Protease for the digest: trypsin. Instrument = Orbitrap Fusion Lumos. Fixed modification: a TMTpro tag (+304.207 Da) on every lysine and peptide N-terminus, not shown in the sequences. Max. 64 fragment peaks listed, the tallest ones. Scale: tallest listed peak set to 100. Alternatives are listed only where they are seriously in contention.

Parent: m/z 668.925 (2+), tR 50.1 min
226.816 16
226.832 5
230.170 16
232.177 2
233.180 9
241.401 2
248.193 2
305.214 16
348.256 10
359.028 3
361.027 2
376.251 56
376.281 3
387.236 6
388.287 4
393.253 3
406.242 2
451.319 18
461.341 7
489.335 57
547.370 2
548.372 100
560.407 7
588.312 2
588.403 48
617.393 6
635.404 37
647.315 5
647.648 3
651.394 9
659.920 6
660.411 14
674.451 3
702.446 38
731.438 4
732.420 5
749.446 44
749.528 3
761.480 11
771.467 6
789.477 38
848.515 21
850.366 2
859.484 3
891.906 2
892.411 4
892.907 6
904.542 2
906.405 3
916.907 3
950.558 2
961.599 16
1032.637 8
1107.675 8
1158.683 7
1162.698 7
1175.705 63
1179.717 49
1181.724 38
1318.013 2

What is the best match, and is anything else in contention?
1. ALVNSPK - very high, 99%

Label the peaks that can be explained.
305.214 [tag ion], 348.256 [a1], 376.251 [b1], 451.319 [y1], 461.341 [a2], 489.335 [b2], 548.372 [y2], 560.407 [a3], 588.403 [b3], 617.393 [y3-H2O], 635.404 [y3], 659.920 [precursor-H2O^2], 660.411 [precursor-NH3^2], 674.451 [a4], 702.446 [b4], 731.438 [y4-H2O], 732.420 [y4-NH3], 749.446 [y4], 761.480 [a5], 771.467 [b5-H2O], 789.477 [b5], 848.515 [y5], 961.599 [y6]

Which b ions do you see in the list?
b1, b2, b3, b4 and b5.